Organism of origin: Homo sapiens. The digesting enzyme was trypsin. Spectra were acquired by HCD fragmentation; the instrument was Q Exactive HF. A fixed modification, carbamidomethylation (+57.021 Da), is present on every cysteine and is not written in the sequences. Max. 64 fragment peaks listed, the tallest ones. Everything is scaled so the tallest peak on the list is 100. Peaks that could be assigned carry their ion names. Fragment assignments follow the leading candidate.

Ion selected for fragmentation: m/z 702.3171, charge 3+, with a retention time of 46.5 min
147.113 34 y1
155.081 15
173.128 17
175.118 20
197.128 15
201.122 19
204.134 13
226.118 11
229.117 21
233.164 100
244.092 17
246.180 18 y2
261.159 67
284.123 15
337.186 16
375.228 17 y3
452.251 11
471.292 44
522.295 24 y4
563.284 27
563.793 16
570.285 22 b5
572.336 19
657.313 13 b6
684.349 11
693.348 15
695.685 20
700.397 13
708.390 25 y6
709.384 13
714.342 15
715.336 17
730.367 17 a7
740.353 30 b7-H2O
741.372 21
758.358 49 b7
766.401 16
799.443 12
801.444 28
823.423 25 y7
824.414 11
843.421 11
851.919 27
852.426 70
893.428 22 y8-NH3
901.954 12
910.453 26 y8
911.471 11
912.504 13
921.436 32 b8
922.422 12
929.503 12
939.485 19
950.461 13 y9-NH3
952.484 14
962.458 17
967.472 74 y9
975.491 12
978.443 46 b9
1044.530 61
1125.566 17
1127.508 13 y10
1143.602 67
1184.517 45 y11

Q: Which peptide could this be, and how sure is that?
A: VRGPCSTYGCGSDSVFEVK
Match probability: 99%
Probably co-isolated: FIVDQTQTPNLK/2 at m/z 702.38, with b2 = 261.159, y4 = 471.292, y5 = 572.336, y6 = 700.397, y7 = 801.444, y8 = 929.503, y9 = 1044.530, y10 = 1143.602